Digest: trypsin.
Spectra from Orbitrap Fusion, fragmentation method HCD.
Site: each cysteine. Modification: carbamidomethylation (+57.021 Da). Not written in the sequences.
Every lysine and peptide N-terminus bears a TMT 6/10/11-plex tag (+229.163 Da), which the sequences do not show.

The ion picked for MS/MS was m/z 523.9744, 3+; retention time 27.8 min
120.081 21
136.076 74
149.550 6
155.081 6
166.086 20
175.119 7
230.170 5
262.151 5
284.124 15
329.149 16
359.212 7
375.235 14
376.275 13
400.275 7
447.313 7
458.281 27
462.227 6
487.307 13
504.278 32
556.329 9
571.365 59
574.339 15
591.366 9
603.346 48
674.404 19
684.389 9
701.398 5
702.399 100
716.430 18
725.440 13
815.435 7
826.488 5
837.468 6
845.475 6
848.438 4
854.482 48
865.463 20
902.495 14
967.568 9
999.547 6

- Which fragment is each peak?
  {"175.119": "y1 +R", "262.151": "y2 +S", "375.235": "y3 +I", "504.278": "y4 +E", "603.346": "y5 +V", "716.430": "y6 +I", "845.475": "y7 +E", "902.495": "y8 +G", "999.547": "y9 +P", "359.212": "b1 +E", "458.281": "b2 +V", "571.365": "b3 +L", "725.440": "b5 +PG", "854.482": "b6 +E", "967.568": "b7 +I", "826.488": "a6", "155.081": "PG internal", "284.124": "PGE internal", "230.170": "intact tag"}

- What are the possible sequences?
  EVLPGEIVEISR (confident, 99%)

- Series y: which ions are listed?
  y1, y2, y3, y4, y5, y6, y7, y8 and y9.

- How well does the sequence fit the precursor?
  m/z calculated: 523.9732. Resulting error: +2.4 ppm.

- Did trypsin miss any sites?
  None.